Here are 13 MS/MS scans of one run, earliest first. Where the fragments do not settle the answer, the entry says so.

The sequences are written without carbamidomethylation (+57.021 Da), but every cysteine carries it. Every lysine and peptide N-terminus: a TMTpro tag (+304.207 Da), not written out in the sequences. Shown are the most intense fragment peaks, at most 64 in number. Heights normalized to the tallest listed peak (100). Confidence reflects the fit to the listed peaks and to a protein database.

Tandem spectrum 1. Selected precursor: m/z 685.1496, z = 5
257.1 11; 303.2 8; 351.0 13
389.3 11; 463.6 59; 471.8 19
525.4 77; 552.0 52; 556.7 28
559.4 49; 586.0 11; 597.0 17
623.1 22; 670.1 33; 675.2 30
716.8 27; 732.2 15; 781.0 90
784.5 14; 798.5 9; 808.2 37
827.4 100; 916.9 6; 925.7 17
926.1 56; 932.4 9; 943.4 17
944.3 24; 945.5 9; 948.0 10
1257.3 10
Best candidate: no peptide assigned

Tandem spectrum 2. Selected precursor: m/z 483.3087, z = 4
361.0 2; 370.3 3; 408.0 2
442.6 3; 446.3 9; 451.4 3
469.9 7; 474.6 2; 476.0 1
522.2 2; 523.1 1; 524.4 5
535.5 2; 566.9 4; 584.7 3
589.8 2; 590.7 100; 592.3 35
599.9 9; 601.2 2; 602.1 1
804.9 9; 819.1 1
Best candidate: not identified

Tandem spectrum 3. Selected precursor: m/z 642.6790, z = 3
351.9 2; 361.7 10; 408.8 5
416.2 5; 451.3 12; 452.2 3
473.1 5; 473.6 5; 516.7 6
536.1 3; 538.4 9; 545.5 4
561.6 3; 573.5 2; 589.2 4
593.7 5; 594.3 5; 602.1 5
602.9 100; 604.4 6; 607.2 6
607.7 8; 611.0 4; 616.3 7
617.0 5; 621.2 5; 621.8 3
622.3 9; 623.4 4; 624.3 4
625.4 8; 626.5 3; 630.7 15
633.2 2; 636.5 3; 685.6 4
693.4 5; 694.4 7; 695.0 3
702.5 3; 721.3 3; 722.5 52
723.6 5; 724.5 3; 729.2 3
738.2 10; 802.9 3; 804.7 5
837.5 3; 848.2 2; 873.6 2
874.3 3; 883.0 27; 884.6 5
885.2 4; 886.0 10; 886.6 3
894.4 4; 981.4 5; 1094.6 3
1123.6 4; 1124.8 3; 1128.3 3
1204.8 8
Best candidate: unknown

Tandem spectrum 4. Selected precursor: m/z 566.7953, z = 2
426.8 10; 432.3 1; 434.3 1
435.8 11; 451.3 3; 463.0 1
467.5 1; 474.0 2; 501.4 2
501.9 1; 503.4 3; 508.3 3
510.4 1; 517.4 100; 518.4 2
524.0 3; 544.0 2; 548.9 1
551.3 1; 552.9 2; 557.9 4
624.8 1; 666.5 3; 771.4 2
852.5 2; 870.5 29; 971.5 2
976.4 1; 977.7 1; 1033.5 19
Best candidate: none found

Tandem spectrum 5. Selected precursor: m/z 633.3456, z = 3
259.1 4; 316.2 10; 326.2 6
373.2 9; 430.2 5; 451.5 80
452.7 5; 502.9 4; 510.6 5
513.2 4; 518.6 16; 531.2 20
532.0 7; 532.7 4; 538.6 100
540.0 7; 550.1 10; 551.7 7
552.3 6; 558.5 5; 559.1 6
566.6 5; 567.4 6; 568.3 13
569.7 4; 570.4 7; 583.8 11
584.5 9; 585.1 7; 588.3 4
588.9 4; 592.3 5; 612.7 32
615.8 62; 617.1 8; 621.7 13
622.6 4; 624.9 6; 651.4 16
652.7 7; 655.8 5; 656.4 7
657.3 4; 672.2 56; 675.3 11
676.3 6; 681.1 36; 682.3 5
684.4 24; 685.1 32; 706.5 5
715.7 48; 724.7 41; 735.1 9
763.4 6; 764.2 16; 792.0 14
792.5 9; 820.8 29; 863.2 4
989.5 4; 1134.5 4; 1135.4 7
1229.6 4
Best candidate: no confident match

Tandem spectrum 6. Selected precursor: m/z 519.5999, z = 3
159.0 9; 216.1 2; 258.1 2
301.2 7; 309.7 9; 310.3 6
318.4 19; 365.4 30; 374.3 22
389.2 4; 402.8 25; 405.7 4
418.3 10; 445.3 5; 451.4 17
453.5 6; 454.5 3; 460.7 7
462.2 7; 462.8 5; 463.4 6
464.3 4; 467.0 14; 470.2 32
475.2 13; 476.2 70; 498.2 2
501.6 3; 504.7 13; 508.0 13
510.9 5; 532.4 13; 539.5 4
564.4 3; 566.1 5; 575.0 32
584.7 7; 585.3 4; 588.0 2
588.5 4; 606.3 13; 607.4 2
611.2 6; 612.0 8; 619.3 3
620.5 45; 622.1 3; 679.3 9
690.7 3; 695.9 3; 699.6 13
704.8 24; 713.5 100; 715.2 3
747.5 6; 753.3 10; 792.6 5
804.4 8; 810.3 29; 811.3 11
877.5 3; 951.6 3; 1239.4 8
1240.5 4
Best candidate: unidentified

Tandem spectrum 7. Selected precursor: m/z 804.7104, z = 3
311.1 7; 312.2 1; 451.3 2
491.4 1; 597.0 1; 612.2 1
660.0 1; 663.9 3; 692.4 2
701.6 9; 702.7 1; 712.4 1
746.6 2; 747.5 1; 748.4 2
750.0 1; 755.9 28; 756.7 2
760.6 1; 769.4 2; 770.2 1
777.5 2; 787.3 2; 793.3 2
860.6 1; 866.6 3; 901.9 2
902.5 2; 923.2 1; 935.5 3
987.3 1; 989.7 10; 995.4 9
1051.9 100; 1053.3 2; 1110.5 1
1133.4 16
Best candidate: EAELLCWEDSAGHWLYE 80%; or other 20%
Ion assignments:
* 311.1 = y2+
* 989.7 = y16++
* 995.4 = b14++
* 1051.9 = b15++
* 1133.4 = b16++

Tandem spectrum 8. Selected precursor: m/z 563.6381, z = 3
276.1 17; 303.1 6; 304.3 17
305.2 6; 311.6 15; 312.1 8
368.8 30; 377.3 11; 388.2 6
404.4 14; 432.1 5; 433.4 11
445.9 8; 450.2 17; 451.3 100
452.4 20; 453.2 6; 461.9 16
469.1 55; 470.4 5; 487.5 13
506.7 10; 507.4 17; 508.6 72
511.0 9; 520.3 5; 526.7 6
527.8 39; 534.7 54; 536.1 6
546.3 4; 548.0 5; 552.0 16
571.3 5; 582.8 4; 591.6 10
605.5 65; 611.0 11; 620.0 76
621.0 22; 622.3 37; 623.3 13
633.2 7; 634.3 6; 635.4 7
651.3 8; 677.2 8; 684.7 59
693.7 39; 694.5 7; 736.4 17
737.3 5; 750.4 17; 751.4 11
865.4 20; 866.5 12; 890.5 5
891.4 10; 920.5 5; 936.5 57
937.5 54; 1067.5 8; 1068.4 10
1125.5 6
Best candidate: MADESETAVK 40%; or other 60%
Ion assignments:
* 451.3 = y1+
* 1067.5 = y7+
* 507.4 = b2+
* 622.3 = b3+
* 1068.4 = b7+
* 620.0 = b9++
* 433.4 = y1-H2O+
* 920.5 = y6-H2O+
* 582.8 = y8-H2O++
* 611.0 = b9-H2O++
* 311.6 = b3++ or y3++
* 534.7 = b7++ or y7++
* 452.4 = y1+ isotope
* 623.3 = b3+ isotope

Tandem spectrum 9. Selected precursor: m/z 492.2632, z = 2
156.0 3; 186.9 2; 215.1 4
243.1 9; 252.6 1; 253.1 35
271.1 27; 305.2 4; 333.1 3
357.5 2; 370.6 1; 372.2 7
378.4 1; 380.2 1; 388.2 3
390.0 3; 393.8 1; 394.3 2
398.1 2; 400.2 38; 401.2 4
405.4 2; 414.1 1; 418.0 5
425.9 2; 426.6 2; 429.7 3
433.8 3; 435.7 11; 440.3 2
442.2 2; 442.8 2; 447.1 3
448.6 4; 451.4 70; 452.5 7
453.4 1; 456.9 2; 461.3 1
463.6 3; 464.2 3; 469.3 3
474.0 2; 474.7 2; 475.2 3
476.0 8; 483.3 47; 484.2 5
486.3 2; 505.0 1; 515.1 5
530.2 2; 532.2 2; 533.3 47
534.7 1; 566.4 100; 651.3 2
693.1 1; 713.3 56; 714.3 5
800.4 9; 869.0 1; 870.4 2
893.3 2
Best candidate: unassigned

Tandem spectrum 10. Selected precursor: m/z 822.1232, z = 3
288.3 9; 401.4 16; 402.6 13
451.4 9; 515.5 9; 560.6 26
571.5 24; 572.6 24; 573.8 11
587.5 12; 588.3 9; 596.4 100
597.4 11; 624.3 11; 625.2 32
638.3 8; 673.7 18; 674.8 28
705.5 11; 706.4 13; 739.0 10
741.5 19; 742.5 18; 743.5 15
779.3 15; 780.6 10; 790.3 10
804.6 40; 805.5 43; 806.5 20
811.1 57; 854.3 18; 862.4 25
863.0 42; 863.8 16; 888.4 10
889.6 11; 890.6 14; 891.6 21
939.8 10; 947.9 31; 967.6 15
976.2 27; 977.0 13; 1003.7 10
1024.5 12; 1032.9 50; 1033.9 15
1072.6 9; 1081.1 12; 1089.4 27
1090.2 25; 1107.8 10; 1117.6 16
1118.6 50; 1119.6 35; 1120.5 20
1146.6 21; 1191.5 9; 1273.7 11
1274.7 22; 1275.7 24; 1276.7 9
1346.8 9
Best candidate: not identified

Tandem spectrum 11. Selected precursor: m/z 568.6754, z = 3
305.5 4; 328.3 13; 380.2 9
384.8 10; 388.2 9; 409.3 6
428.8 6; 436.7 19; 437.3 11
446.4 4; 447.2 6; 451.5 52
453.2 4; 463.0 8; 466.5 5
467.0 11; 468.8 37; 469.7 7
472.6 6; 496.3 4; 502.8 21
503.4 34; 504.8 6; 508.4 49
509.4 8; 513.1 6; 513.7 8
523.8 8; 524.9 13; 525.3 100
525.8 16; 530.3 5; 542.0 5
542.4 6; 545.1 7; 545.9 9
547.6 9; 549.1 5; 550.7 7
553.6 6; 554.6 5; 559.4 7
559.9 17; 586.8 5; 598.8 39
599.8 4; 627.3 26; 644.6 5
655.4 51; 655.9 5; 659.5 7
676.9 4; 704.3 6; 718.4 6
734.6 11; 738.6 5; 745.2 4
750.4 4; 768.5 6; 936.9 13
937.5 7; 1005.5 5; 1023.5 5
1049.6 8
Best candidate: QLFGWLFGK 90%
Chemical formula: C72[13C]14H128N14[15N]4O17
Error: -0.7 ppm
Protein: Protein C-mannosyl-transferase DPY19L1 (Dpy19l1, A6X919)
Ion assignments:
* 451.5 = y1+
* 508.4 = y2+
* 655.4 = y3+
* 328.3 = y3++
* 768.5 = y4+
* 384.8 = y4++
* 750.4 = b4+
* 468.8 = b5++
* 1049.6 = b6+
* 525.3 = b6++
* 598.8 = b7++
* 627.3 = b8++
* 509.4 = y2+ isotope

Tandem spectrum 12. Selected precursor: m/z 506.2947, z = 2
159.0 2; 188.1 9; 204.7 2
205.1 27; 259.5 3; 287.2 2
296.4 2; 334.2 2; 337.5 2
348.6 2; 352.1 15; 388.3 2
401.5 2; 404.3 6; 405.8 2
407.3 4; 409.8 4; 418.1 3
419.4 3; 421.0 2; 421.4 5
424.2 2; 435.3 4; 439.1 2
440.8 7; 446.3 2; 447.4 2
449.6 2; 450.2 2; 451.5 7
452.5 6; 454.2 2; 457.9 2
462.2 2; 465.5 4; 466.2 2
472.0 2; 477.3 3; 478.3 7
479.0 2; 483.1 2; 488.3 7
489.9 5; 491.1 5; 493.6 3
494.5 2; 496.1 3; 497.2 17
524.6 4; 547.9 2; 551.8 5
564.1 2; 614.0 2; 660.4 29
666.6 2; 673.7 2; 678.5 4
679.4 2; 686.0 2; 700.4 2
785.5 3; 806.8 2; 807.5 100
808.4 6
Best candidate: no peptide assigned

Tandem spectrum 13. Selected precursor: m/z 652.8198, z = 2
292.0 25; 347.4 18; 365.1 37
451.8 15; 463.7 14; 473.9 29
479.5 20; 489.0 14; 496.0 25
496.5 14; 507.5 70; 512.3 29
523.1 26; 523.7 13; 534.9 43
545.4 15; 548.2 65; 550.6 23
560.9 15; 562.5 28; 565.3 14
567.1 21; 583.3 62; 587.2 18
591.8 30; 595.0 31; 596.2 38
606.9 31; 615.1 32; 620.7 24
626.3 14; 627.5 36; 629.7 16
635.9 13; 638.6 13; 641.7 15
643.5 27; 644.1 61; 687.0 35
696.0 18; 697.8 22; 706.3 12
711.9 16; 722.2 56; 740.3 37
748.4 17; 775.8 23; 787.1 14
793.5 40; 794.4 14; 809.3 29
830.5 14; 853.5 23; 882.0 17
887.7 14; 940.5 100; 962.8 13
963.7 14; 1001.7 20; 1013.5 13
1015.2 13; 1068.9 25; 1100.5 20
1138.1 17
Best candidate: unassigned

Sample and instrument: Organism: Mus musculus. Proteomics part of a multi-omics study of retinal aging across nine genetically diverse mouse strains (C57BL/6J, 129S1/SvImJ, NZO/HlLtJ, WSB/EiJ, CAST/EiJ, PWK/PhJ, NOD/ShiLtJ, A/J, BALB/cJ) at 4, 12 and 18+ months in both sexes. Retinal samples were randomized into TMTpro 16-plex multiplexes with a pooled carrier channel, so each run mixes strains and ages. Sample details: material: retina; mixed conditions: nine mouse strains at 4, 12 and 18 months, both sexes, plus pooled carrier channel. Digestion of the proteins employed trypsin. Peptides were fragmented with CID and the spectra were recorded on Orbitrap Eclipse. MS2 resolution: low (0.5 m/z tolerance).